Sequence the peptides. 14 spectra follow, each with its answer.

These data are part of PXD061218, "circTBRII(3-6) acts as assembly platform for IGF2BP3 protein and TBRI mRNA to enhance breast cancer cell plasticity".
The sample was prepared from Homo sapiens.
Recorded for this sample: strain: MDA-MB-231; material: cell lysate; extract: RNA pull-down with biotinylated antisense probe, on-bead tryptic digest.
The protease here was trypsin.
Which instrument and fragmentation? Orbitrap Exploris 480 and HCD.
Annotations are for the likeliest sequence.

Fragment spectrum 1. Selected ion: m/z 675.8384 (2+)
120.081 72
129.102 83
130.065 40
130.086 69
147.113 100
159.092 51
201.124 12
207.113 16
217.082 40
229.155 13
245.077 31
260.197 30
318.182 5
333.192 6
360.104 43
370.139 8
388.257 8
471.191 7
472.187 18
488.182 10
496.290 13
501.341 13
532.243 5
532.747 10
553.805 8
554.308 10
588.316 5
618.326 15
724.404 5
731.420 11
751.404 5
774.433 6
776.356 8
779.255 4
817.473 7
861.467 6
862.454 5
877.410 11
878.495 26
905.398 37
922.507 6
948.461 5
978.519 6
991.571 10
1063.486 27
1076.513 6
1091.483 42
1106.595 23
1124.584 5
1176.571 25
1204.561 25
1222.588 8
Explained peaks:
147.113 y1 +K
260.197 y2 +L
731.420 y5 +REW
878.495 y6 +F
991.571 y7 +L
496.290 y7++
1106.595 y8 +D
553.805 y8++
618.326 y9++ +E
245.077 b2 +DE
360.104 b3 +D
776.356 b6 +LFR
905.398 b7 +E
1091.483 b8 +W
1204.561 b9 +L
129.102 y1-H2O
130.086 y1-NH3
861.467 y6-NH3
217.082 a2
877.410 a7
1063.486 a8
1176.571 a9
120.081 immonium F
159.092 immonium W
554.308 y8++ M+1
Peptide candidates:
  DEDLFREWLK [0.99]

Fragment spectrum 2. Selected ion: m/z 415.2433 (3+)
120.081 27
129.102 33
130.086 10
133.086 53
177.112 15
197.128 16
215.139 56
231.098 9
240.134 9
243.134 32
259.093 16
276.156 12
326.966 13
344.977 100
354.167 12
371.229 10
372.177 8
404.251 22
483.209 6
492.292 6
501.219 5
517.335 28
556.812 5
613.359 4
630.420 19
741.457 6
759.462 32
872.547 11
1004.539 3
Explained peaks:
276.156 y2 +EK
404.251 y3 +K
517.335 y4 +I
630.420 y5 +I
759.462 y6 +E
872.547 y7 +I
243.134 b2 +LE
372.177 b3 +E
129.102 y1-H2O
130.086 y1-NH3
741.457 y6-H2O
371.229 y6-H2O++
492.292 y8-H2O++
556.812 y9-H2O++
354.167 b3-H2O
215.139 a2
231.098 int. EE-CO
259.093 int. EE
501.219 int. EEIE
Peptide candidates:
  LEEIEIIKEK [0.99]

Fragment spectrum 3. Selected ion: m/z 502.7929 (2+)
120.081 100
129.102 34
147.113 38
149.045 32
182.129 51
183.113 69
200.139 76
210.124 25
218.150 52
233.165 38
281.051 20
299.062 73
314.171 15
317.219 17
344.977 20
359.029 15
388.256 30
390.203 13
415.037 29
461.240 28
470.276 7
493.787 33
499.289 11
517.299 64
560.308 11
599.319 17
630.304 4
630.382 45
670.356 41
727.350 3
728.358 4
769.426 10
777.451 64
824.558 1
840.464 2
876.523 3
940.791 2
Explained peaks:
147.113 y1 +K
218.150 y2 +A
317.219 y3 +V
388.256 y4 +A
517.299 y5 +E
630.382 y6 +I
777.451 y7 +F
876.523 y8 +V
129.102 y1-H2O
499.289 y5-H2O
210.124 b2-H2O
470.276 b4-H2O
599.319 b5-H2O
670.356 b6-H2O
769.426 b7-H2O
840.464 b8-H2O
200.139 a2
493.787 p-H2O++
314.171 int. IEA
390.203 int. FIE
461.240 int. FIEA
120.081 immonium F
Peptide candidates:
  QVFIEAVAK [0.99]

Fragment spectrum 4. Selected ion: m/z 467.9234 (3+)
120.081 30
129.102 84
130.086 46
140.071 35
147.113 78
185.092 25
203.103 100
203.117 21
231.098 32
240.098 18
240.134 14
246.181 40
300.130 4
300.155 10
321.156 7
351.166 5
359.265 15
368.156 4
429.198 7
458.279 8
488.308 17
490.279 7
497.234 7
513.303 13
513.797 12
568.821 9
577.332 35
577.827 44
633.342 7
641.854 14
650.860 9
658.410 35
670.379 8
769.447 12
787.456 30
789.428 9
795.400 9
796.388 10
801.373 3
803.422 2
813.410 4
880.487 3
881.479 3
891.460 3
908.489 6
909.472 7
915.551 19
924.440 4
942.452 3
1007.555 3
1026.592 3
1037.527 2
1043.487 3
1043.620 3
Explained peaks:
147.113 y1 +K
246.181 y2 +V
359.265 y3 +L
650.860 y12++
231.098 b2 +TE
129.102 y1-H2O
130.086 y1-NH3
577.332 y11-H2O++
577.827 y11-NH3++
641.854 y12-H2O++
203.103 a2
Peptide candidates:
  TESIAVQAENLVK [0.90]

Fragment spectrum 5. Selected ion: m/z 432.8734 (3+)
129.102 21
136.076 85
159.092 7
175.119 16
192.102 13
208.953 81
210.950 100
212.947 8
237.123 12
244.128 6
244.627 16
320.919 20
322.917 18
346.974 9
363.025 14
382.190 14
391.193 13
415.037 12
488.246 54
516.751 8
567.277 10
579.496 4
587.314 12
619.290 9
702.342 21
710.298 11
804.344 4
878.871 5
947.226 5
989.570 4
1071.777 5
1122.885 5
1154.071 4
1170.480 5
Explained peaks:
175.119 y1 +R
391.193 y3 +SE
488.246 y4 +P
244.627 y4++
587.314 y5 +V
702.342 y6 +D
516.751 y9++ +SDK
567.277 y10++ +T
710.298 b6
237.123 a2
244.128 int. DK
136.076 immonium Y
Peptide candidates:
  YTSDKDVPSER [0.99]

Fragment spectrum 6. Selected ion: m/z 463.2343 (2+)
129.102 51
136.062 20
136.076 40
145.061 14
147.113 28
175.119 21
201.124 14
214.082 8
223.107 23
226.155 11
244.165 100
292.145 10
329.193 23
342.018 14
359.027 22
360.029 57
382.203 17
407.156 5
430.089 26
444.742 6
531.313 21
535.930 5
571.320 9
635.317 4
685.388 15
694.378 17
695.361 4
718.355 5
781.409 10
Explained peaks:
147.113 y1 +K
244.165 y2 +P
531.313 y5 +SSI
694.378 y6 +Y
781.409 y7 +S
145.061 b2 +GS
129.102 y1-H2O
226.155 y2-H2O
382.203 y7-H2O++
214.082 b3-H2O
201.124 int. SI
136.076 immonium Y
Peptide candidates:
  GSSYSSIPK [0.99]

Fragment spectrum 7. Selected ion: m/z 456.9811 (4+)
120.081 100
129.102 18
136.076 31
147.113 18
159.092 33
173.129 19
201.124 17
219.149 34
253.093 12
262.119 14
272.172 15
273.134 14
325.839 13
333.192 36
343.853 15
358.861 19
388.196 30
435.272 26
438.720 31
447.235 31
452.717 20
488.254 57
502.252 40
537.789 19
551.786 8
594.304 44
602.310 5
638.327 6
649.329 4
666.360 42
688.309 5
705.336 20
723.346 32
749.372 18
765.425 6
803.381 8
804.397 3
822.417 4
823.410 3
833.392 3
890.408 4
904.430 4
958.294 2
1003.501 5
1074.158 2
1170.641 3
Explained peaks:
147.113 y1 +K
333.192 y2 +W
447.235 y3 +N
594.304 y4 +F
723.346 y5 +E
822.417 y6 +V
201.124 b2 +VT
833.392 b7
890.408 b8 +G
1003.501 b9 +I
502.252 b9++
551.786 b10++ +V
129.102 y1-H2O
705.336 y5-H2O
804.397 y6-H2O
488.254 y8-NH3++
173.129 a2
253.093 int. HD
262.119 int. FN
120.081 immonium F
159.092 immonium W
Peptide candidates:
  VTHDHKDGIVEFNWK [0.99]

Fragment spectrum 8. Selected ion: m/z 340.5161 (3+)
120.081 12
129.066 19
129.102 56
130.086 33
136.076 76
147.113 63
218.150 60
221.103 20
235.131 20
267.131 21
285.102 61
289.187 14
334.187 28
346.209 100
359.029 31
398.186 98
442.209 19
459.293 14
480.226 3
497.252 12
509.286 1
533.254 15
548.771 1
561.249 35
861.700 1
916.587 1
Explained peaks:
147.113 y1 +K
218.150 y2 +A
289.187 y3 +A
346.209 y4 +G
459.293 y5 +L
285.102 b2 +M[Oxidation]H
398.186 b3 +L
561.249 b4 +Y
129.102 y1-H2O
130.086 y1-NH3
221.103 b2-CH4SO
334.187 b3-CH4SO
497.252 b4-CH4SO
533.254 a4
129.066 int. GA
136.076 immonium Y
Peptide candidates:
  M[Oxidation]HLYLGAAK [0.99]

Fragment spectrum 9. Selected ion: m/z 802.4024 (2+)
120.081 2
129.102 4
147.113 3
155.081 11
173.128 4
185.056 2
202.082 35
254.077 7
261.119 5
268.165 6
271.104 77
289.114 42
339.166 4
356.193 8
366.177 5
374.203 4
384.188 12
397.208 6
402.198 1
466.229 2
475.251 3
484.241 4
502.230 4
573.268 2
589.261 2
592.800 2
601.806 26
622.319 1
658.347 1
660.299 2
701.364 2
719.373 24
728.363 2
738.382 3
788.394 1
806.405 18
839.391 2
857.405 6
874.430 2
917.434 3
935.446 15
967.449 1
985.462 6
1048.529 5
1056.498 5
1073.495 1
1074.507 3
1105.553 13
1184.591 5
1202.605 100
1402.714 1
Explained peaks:
1202.605 y9
601.806 y9++
658.347 y10++ +I
1402.714 y11 +S
202.082 b2 +SN
289.114 b3 +S
402.198 b4 +I
1184.591 y9-H2O
592.800 y9-H2O++
185.056 b2-NH3
271.104 b3-H2O
384.188 b4-H2O
261.119 a3
374.203 a4
356.193 int. QLN
502.230 int. MEQL
Peptide candidates:
  SNSIQQMEQLNRR [0.90]

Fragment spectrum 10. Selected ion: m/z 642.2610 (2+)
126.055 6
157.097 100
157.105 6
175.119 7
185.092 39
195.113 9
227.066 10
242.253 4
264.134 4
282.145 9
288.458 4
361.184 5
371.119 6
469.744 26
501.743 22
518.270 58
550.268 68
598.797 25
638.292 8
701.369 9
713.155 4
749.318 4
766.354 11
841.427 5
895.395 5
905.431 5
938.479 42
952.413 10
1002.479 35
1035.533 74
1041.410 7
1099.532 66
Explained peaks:
175.119 y1 +R
361.184 y3 +GE
638.292 y5 +NY
766.354 y6 +Q
895.395 y7 +E
952.413 y8 +G
749.318 y6-NH3
227.066 b2-H2O
371.119 b4-H2O
Peptide candidates:
  [Acetyl]-SDSGEQNYGER [0.90]

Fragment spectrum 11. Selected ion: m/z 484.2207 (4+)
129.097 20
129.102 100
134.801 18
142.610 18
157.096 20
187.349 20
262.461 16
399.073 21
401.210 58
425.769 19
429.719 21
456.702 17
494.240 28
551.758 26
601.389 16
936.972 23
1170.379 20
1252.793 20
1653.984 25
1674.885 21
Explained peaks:
401.210 y7++
429.719 y8++ +G
494.240 y9++ +E
551.758 y10++ +D
157.096 b3++ +SKP
129.102 y1-H2O
Peptide candidates:
  SKPSSSEEDEGPGDKQEK [0.90]

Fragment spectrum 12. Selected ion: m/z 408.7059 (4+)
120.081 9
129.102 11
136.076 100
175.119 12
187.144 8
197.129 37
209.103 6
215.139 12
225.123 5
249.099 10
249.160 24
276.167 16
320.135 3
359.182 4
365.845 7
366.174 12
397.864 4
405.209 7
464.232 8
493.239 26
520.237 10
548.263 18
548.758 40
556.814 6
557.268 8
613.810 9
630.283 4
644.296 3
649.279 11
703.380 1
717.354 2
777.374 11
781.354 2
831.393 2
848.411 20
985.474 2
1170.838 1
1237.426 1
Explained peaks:
175.119 y1 +R
276.167 y2 +T
405.209 y3 +E
520.237 y4 +D
649.279 y5 +E
777.374 y6 +K
848.411 y7 +A
985.474 y8 +H
493.239 y8++
557.268 y9++ +Q
613.810 y10++ +I
831.393 y7-NH3
548.263 y9-H2O++
548.758 y9-NH3++
225.123 b2-H2O
215.139 a2
209.103 int. HA
136.076 immonium Y
Peptide candidates:
  ELYIQHAKEDETR [0.99]

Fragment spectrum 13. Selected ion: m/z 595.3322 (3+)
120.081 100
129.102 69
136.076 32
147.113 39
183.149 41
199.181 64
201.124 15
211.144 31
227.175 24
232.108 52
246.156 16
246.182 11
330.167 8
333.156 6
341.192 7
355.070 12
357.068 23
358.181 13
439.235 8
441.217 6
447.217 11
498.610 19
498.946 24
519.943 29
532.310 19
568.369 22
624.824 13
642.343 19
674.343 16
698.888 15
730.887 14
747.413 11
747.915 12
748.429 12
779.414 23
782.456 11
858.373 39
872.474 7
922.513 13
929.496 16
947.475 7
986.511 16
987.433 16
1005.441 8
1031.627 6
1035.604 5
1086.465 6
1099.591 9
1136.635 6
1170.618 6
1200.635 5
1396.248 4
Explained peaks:
147.113 y1 +K
246.182 y2 +V
532.310 y5 +SQA
782.456 y7 +HL
929.496 y8 +M[Oxidation]
986.511 y9 +G
1099.591 y10 +I
1200.635 y11 +T
674.343 y12++ +M[Oxidation]
730.887 y13++ +L
779.414 y14++ +P
519.943 y14+++
227.175 b2 +IL
129.102 y1-H2O
922.513 y9-CH4SO
642.343 y12-CH4SO++
698.888 y13-CH4SO++
747.413 y14-CH4SO++
199.181 a2
358.181 int. PLM[Oxidation]
747.915 y14-CH4SO++ M+1
Peptide candidates:
  ILPLM[Oxidation]TIGM[Oxidation]HLSQAVK [0.99]

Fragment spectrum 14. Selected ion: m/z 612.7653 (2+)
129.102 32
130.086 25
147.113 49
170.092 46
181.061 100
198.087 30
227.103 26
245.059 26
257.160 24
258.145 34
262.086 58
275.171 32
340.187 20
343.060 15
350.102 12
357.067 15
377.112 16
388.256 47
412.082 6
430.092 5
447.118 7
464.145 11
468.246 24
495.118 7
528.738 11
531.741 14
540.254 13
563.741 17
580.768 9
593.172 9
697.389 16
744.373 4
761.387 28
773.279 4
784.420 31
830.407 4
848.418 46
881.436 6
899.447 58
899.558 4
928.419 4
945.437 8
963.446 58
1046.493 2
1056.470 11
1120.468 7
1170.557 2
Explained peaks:
147.113 y1 +K
275.171 y2 +Q
388.256 y3 +L
761.387 y6 +M[Oxidation]PE
848.418 y7 +S
963.446 y8 +D
262.086 b2 +NM[Oxidation]
377.112 b3 +D
464.145 b4 +S
129.102 y1-H2O
130.086 y1-NH3
257.160 y2-H2O
258.145 y2-NH3
697.389 y6-CH4SO
784.420 y7-CH4SO
830.407 y7-H2O
899.447 y8-CH4SO
945.437 y8-H2O
198.087 b2-CH4SO
245.059 b2-NH3
447.118 b4-NH3
593.172 b5-H2O
773.279 b7-CH4SO
580.768 p-CH4SO++
227.103 int. PE
340.187 int. PEL
350.102 int. M[Oxidation]DS
468.246 int. PELQ
Peptide candidates:
  NM[Oxidation]DSM[Oxidation]PELQK [0.99]